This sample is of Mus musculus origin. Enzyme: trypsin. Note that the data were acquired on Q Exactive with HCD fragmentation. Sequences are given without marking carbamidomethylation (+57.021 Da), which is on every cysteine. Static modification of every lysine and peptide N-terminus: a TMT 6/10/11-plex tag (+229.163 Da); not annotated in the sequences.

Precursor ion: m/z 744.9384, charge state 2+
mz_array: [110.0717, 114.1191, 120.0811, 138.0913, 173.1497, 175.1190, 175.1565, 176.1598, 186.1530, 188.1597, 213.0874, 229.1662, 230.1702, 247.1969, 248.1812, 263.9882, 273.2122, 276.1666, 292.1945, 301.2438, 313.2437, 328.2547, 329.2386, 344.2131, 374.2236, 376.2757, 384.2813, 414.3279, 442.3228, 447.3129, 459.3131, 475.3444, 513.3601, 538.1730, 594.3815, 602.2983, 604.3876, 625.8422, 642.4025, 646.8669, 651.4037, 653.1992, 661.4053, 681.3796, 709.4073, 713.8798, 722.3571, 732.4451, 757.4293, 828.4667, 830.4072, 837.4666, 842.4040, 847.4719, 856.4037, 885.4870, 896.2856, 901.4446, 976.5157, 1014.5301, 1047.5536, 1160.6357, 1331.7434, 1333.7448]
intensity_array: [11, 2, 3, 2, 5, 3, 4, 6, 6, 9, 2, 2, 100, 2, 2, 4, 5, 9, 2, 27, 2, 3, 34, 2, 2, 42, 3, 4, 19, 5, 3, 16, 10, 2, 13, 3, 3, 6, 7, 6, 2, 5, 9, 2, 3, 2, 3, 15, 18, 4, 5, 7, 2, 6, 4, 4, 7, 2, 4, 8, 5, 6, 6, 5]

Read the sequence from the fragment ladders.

Precursor record: m/z 744.9384 | charge 2+ | neutral mass 1487.862 Da.

y series from the C-terminal end, starting value H2O + H+ (19.018):
y1 376.2757: +357.2579 = K(+229.16)
y2 475.3444: +99.0687 = V
y3 604.3876: +129.0432 = E
y4 661.4053: +57.0177 = G
y5 732.4451: +71.0398 = A
y6 847.4719: +115.0268 = D
y7 976.5157: +129.0438 = E
y8 1047.5536: +71.0379 = A
y9 1160.6357: +113.0821 = L/I
From: last y ion; to: whole peptide (MH+); difference: 328.23 = V with the terminal +229.16

b-ion series, N-terminus onward, starting at 1.007 (a proton):
b1 329.2386: +328.2313 = V with the terminal +229.16
b2 442.3228: +113.0842 = L/I
b3 513.3601: +71.0373 = A
b4 642.4025: +129.0424 = E
b5 757.4293: +115.0268 = D
b6 828.4667: +71.0374 = A
b7 885.4870: +57.0203 = G
b8 1014.5301: +129.0431 = E
Spacing between the final b ion and MH+ minus water: 456.33 = a mass that would fit K(+229.16) + V

Peptide: VLAEDAGEVK | calculated mass: 1487.860 Da. These steps cannot tell L from I.

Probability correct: 0.99
Fragment ions: 230.1702 -> cleaved tag, 301.2438 -> a1, 329.2386 -> b1, 376.2757 -> y1, 414.3279 -> a2, 442.3228 -> b2, 475.3444 -> y2, 513.3601 -> b3, 604.3876 -> y3, 642.4025 -> b4, 661.4053 -> y4, 732.4451 -> y5, 757.4293 -> b5, 828.4667 -> b6, 847.4719 -> y6, 885.4870 -> b7, 976.5157 -> y7, 1014.5301 -> b8, 1047.5536 -> y8, 1160.6357 -> y9